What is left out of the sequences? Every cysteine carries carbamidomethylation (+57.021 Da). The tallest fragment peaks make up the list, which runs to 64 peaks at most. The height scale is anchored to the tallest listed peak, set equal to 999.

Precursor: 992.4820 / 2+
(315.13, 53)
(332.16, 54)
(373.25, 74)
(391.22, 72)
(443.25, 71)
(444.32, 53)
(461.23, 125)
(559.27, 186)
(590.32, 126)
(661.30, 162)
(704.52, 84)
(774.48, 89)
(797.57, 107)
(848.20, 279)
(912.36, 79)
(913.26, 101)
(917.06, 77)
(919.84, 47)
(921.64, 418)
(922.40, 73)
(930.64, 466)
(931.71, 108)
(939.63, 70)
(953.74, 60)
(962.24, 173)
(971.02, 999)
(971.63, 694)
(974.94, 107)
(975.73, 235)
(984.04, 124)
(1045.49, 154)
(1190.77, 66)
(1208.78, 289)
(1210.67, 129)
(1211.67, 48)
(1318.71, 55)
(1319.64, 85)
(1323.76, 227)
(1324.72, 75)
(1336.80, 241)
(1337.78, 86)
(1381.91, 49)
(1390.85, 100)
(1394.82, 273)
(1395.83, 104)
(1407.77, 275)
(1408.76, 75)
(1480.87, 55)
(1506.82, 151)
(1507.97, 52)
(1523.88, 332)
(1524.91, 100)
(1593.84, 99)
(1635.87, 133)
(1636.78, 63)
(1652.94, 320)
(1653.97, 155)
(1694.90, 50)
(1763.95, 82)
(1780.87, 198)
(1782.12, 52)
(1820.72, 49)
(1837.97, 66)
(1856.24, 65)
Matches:
1. [Carbamyl]-VFTWAQYDRIAEEQGK (good, 90%)
Modified residues: carbamylation on the N-terminus; Elemental formula: C89H130N24O28; Calculated monoisotopic mass: 1982.9486 Da; Intensity explained: 68%; Backbone bonds with an ion: 14 of 15; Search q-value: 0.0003; Protein: Isocitrate dehydrogenase [NADP] (icd, P39126); Protein's organism: Bacillus subtilis; Residues whose order the peaks leave open: V1-F2
Peak annotations: y3 (332.16); y4 (461.23); y5 (590.32); y6 (661.30); y7 (774.48); y8 (930.64); y9 (1045.49); y10 (1208.78); y11 (1336.80); y12 (1407.77); y12++ (704.52); y13 (1593.84); y13++ (797.57); y14 (1694.90); y14++ (848.20); b3 (391.22); b7 (939.63); b9 (1210.67); b10 (1323.76); b11 (1394.82); b12 (1523.88); b13 (1652.94); b14 (1780.87); b15 (1837.97); y3-NH3 (315.13); y4-H2O (443.25); y10-H2O (1190.77); y11-H2O (1318.71); y11-NH3 (1319.64); y12-NH3 (1390.85); b3-H2O (373.25); b4-H2O (559.27); b12-NH3 (1506.82); b13-NH3 (1635.87); b14-NH3 (1763.95); y15++ or b7-H2O (921.64); y8 isotope (931.71); b9 isotope (1211.67); b10 isotope (1324.72); y11 isotope (1337.78); b11 isotope (1395.83); y12 isotope (1408.76); b12-NH3 isotope (1507.97); b12 isotope (1524.91); b13-NH3 isotope (1636.78); b13 isotope (1653.97)

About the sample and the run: Species sampled: Bacillus subtilis subsp. subtilis str. 168. Experimental condition: strain: 168 trp+; material: cells; extract: Lys-C digest; method: LTQ Orbitrap Elite, CID. Tandem mass spectra were obtained by CID. Expect fragment mass errors of up to 0.5 m/z.